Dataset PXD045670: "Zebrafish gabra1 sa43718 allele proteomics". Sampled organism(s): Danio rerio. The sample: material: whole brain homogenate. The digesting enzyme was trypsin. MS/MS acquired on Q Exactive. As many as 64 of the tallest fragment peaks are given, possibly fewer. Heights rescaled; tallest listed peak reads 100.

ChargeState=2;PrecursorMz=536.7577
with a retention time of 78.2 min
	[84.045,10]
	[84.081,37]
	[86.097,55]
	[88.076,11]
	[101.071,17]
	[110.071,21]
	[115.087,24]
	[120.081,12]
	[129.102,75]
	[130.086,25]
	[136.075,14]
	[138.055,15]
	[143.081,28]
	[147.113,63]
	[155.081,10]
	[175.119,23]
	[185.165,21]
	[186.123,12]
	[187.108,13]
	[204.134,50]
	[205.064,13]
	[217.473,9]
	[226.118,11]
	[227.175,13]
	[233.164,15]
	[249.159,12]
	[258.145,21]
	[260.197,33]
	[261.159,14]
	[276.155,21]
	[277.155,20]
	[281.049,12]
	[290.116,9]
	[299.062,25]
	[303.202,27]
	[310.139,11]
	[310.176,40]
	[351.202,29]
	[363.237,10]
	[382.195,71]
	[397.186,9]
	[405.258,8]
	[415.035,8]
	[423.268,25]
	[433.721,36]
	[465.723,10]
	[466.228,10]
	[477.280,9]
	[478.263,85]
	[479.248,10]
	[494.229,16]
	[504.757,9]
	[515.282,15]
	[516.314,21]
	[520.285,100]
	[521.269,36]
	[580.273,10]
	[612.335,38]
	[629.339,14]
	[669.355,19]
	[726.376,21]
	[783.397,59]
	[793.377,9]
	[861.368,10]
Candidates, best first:
1. AAM[Oxidation]GGGPPDVGK	99%
Modified residues: oxidation on M3 | Calculated monoisotopic mass: 1071.5019 Da | Share of listed intensity explained: 39% | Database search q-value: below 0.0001 | Neutral mass: 1071.501 Da | Residues whose order the peaks leave open: P8-D9
Fragment matches:
- imm. K-NH3, 84.081
- a(2), 115.087
- y(1)-H2O, 129.102
- y(1)-NH3, 130.086
- b(2), 143.081
- y(1), 147.113
- y(2)-H2O, 186.123
- y(2)-NH3, 187.108
- y(2), 204.134
- b(3)-CH4SO, 226.118
- b(3), 290.116
- y(3), 303.202
- internal PPD, 310.139
- y(10)-CH4SO^2, 433.721
- y(10)^2, 465.723
- internal PPDVG, 466.228
- prec-CH4SO^2, 504.757
- y(5), 515.282
- y(6), 612.335
- y(7), 669.355
- y(8), 726.376
- y(9), 783.397